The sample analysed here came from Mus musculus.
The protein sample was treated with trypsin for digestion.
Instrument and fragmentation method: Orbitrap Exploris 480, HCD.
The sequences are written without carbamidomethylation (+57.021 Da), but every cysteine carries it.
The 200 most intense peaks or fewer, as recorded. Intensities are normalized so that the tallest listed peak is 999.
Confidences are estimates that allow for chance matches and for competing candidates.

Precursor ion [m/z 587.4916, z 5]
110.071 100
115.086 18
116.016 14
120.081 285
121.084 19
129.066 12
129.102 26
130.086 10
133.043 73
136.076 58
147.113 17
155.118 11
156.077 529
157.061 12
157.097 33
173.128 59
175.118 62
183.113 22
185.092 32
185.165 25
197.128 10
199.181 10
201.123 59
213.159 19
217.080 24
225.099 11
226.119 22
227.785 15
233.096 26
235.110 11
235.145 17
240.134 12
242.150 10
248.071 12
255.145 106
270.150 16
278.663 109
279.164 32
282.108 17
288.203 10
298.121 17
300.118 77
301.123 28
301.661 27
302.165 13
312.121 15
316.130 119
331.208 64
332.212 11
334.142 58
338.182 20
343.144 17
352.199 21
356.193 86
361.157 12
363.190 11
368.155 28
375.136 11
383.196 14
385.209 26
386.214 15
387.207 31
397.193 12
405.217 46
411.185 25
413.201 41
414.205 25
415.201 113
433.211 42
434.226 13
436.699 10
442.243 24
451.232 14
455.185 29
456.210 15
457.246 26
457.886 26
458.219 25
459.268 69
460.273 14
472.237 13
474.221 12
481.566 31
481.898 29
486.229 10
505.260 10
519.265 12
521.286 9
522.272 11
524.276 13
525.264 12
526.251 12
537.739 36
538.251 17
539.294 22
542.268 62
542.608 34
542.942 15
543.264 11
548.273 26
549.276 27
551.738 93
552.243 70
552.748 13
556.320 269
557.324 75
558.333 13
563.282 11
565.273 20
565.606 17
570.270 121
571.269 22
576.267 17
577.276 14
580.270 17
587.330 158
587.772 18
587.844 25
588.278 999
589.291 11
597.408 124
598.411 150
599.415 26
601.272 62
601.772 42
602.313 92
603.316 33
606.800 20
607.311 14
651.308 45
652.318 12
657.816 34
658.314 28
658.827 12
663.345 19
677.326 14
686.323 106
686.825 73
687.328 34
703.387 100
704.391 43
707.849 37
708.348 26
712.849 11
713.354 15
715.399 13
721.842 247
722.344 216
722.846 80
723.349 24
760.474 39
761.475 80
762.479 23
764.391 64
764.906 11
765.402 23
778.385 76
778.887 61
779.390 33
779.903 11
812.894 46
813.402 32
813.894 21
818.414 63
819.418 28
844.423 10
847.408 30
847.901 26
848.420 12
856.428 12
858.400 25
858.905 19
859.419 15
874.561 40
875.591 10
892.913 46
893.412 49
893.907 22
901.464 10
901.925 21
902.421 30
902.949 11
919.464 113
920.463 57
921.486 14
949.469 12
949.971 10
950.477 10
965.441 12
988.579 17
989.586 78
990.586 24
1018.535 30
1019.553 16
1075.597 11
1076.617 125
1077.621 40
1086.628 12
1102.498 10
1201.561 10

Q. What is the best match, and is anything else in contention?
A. TEHSPFHEHVLGALCSLVTDFPQGVR
ID confidence: 0.99

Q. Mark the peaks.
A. 175.118: y1 +R, 331.208: y3 +GV, 459.268: y4 +Q, 556.320: y5 +P, 278.663: y5^2+, 703.387: y6 +F, 352.199: y6^2+, 818.414: y7 +D, 919.464: y8 +T, 1018.535: y9 +V, 368.155: b3 +TEH, 455.185: b4 +S, 551.738: b9^2+, 601.272: b10^2+ +V, 657.816: b11^2+ +L, 686.323: b12^2+ +G, 457.886: b12^3+, 721.842: b13^2+ +A, 481.566: b13^3+, 778.385: b14^2+ +L, 519.265: b14^3+, 858.400: b15^2+ +C, 901.925: b16^2+ +S, 442.243: y4-17, 539.294: y5-17, 270.150: y5-17^2+, 451.232: y8-18^2+, 677.326: b12-18^2+, 892.913: b16-18^2+, 242.150: internal LGA, 110.071: immonium H, 120.081: immonium F, 133.043: immonium C(cam), 121.084: immonium F iso1, 279.164: y5^2+ iso1, 332.212: y3 iso1, 458.219: b12^3+ iso1, 460.273: y4 iso1, 481.898: b13^3+ iso1, 552.243: b9^2+ iso1, 552.748: b9^2+ iso2, 557.324: y5 iso1, 558.333: y5 iso2, 601.772: b10^2+ iso1, 658.314: b11^2+ iso1, 686.825: b12^2+ iso1, 687.328: b12^2+ iso2, 704.391: y6 iso1, 722.344: b13^2+ iso1, 722.846: b13^2+ iso2, 723.349: b13^2+ iso3, 778.887: b14^2+ iso1, 779.390: b14^2+ iso2, 819.418: y7 iso1, 858.905: b15^2+ iso1, 893.412: b16-18^2+ iso1, 893.907: b16-18^2+ iso2, 902.421: b16^2+ iso1, 920.463: y8 iso1

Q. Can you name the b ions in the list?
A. b3, b4, b9, b10, b11, b12, b13, b14, b15 and b16.